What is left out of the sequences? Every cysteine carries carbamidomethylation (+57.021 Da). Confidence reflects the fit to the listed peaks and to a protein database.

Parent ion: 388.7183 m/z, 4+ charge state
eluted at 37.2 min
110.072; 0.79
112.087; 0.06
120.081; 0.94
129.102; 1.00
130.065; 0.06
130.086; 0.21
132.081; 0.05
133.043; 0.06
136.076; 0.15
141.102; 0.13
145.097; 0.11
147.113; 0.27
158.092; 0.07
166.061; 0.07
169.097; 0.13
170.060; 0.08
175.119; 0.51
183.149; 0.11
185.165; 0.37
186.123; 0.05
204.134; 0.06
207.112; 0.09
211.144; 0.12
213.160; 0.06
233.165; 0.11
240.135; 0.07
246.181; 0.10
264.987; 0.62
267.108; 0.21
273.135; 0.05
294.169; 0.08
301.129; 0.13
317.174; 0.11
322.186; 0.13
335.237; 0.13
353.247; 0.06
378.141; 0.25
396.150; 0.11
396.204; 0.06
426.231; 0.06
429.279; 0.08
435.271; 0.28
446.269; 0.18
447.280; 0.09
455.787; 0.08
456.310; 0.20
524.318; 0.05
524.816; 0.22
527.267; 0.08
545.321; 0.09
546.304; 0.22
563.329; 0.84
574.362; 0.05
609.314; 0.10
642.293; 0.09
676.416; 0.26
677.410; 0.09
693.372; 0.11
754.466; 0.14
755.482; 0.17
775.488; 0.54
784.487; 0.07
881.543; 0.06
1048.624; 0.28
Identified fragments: 110.072: immonium H; 120.081: immonium F; 129.102: y1-18; 130.086: y1-17; 147.113: y1; 246.181: y2; 267.108: b2; 378.141: b3-18; 396.150: b3; 426.231: internal KPAE; 784.487: y7; 881.543: y8
Candidate peptides:
* HEEFKPAEKPIVK (99%)
Mods: none
Chemical formula: C72H114N18O20
Calculated mass: 1550.8457 Da
Precursor error: -1.0 ppm
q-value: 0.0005
Organism: Apis mellifera
Precursor neutral mass: 1550.844 Da
Order not shown by the fragments: H1-E2, F4-K5, A7-I11

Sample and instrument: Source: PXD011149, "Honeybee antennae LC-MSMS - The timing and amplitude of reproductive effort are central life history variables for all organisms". Material from Apis mellifera was analysed. Nurse bee antennae homogenized in liquid nitrogen, urea/thiourea/CHAPS lysis, trypsin digestion, high pH reversed-phase fractionation into 7 fractions; nano-LC-MS/MS on Q Exactive HF with EASY-nLC 1200; label-free quantification in PEAKS. enzyme=trypsin.